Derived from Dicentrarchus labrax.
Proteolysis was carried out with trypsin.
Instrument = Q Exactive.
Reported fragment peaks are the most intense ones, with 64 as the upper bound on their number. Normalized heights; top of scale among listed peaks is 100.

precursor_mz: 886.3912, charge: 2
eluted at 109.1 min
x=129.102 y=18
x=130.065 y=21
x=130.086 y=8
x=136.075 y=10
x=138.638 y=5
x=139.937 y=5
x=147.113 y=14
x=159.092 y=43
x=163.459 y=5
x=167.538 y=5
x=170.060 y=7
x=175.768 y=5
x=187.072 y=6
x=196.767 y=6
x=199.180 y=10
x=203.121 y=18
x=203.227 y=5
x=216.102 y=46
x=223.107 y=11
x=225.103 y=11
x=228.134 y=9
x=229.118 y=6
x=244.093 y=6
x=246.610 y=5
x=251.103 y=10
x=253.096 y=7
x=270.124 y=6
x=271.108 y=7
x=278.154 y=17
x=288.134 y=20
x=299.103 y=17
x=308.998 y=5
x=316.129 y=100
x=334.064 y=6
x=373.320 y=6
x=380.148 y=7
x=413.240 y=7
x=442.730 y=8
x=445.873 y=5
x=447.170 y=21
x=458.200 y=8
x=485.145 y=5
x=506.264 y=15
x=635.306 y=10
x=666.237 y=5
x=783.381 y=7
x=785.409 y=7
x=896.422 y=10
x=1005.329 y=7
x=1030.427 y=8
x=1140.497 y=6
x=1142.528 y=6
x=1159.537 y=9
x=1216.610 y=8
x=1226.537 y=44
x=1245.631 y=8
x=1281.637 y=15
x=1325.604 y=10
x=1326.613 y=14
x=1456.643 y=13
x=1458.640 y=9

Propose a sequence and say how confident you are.
WEMVSNENFEEVMK 0.99

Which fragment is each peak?
y1-H2O: 129.102
y1-NH3: 130.086
y1: 147.113
Imm-W: 159.092
int. EV: 229.118
int. NE: 244.093
y2: 278.154
a2: 288.134
b2: 316.129
b3: 447.170
y4: 506.264
y5: 635.306
y7: 896.422
y10: 1226.537
y11: 1325.604
y11 isotope: 1326.613
y12: 1456.643